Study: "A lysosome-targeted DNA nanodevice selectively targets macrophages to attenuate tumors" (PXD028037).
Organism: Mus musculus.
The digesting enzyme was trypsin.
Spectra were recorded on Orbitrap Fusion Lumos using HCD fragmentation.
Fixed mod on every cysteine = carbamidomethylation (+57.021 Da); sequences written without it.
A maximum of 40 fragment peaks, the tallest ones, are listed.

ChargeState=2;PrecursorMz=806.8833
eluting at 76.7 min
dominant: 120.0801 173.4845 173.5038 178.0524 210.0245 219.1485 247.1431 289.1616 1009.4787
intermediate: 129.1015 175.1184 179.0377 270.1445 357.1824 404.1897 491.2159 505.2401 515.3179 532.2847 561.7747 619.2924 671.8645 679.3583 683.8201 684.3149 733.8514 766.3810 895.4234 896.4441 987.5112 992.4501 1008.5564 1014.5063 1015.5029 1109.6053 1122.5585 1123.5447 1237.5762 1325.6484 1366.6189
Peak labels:
| m/z | ion |
|---|---|
| 175.12 | y1 |
| 289.16 | y2 |
| 404.19 | y3 |
| 532.28 | y4 |
| 679.36 | y5 |
| 766.38 | y6 |
| 895.42 | y7 |
| 1009.48 | y8 |
| 505.24 | y8(2+) |
| 1122.56 | y9 |
| 561.77 | y9(2+) |
| 1237.58 | y10 |
| 619.29 | y10(2+) |
| 1366.62 | y11 |
| 683.82 | y11(2+) |
| 247.14 | b2 |
| 491.22 | b4 |
| 992.45 | y8-NH3 |
| 219.15 | a2 |
| 120.08 | F immonium |
Top hit: FVEDLNESFKDNR
Estimated confidence: 99%
Formula: C70H105N19O25
Calculated monoisotopic mass: 1611.7529 Da
Precursor mass error: -0.5 ppm
Backbone bonds with an ion: 11 of 12
Protein's organism: Mus musculus
Observed mass: 1611.752 Da
Specificity: one end was not made by the enzyme
Order not shown by the fragments: F1-V2